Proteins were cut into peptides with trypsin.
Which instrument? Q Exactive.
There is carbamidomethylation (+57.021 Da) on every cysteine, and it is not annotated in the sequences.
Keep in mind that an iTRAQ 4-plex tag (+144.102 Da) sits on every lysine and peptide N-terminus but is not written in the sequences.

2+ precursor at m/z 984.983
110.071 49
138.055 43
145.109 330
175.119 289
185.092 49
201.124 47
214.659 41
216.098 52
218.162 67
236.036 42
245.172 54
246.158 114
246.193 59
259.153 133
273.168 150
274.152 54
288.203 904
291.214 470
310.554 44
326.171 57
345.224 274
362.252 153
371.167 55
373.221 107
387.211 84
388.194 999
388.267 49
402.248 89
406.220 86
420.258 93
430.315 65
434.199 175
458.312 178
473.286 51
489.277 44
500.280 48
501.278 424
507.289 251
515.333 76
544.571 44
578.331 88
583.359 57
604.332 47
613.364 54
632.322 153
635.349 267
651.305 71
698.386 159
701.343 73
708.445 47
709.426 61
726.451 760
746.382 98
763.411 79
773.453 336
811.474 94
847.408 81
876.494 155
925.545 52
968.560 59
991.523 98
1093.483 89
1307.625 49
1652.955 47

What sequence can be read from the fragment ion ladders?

The precursor appears at m/z 984.983 with charge 2+; its neutral mass is 1967.951 Da.

Start at 19.018 (water plus a proton) and follow the y series from the C-terminus:
y1 291.214: +272.196 = K(+144.10)
y2 420.258: +129.044 = E
y3 507.289: +87.031 = S
y4 578.331: +71.042 = A
y5 635.349: +57.018 = G
y6 763.411: +128.062 = Q
y7 876.494: +113.083 = L/I
y8 991.523: +115.029 = D
Last y ion to MH+: 977.44 = an unread stretch

Take a proton (1.007) as the start and read the b series from the N-terminus:
b1 273.168: +272.161 = Q with the terminal +144.10
b2 388.194: +115.026 = D
b3 501.278: +113.084 = L/I
b4 632.322: +131.044 = M
b6 847.408: +215.086 = a gap that could be N + T, or Q + S
b8 1093.483: +246.075 = a gap that could be D + M

Between the cleavages of b 847.408 and y 991.523, by the precursor mass: 131.03 = M

Together the steps give QDLM<215.086>MDLQGASEK, with each open stretch written as its mass. Read L as L or I.

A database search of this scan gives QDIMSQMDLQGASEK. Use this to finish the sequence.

The gap of 215.086 is SQ, calculated 215.091.
The peptide's calculated mass is 1967.954 Da.

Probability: 99%
Fragment matches: y1 = 291.214 | y2 = 420.258 | y3 = 507.289 | y4 = 578.331 | y5 = 635.349 | y6 = 763.411 | y7 = 876.494 | y8 = 991.523 | b1 = 273.168 | b2 = 388.194 | b3 = 501.278 | b4 = 632.322 | b6 = 847.408 | b8 = 1093.483 | y2-18 = 402.248 | y3-18 = 489.277 | y6-17 = 746.382 | b2-17 = 371.167 | b5-18 = 701.343 | a1 = 245.172 | a3 = 473.286 | internal SQ = 216.098 | whole tag = 145.109